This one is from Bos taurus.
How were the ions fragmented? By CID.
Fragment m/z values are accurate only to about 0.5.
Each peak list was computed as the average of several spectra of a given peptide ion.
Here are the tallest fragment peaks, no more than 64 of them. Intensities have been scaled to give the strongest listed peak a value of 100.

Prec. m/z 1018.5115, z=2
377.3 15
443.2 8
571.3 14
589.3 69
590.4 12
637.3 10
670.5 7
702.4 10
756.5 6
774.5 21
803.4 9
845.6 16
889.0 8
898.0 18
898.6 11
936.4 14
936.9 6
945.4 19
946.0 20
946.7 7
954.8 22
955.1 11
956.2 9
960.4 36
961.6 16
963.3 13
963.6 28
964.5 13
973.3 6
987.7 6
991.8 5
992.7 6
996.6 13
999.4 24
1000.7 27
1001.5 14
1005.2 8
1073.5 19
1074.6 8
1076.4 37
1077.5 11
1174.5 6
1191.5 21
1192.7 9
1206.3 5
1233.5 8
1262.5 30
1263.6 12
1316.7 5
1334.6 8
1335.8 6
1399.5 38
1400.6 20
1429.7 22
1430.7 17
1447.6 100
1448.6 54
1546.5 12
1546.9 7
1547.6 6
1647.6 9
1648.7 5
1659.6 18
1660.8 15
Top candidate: KLFTFHADIC(+57.02)TLPDTEK
Posterior probability: 99%
PTMs: carbamidomethylation on C10; Monoisotopic mass: 2035.0085 Da; Species: Bos taurus; Order not shown by the fragments: K1-L2, P13-D14, T15-K17
Fragment assignments:
  377.3 y3
  589.3 y5
  702.4 y6
  803.4 y7
  963.6 y8
  1076.4 y9
  1191.5 y10
  1262.5 y11
  1399.5 y12
  1546.5 y13
  1647.6 y14
  898.0 y15(2+)
  637.3 b5
  774.5 b6
  845.6 b7
  960.4 b8
  1073.5 b9
  1233.5 b10
  1334.6 b11
  1447.6 b12
  1659.6 b14
  1174.5 y10-NH3
  889.0 y15-H2O(2+)
  756.5 b6-H2O
  1316.7 b11-H2O
  1429.7 b12-H2O
  590.4 y5 iso1
  961.6 b8 iso1
  964.5 y8 iso1
  1074.6 b9 iso1
  1077.5 y9 iso1
  1192.7 y10 iso1
  1263.6 y11 iso1
  1400.6 y12 iso1
  1448.6 b12 iso1
  1648.7 y14 iso1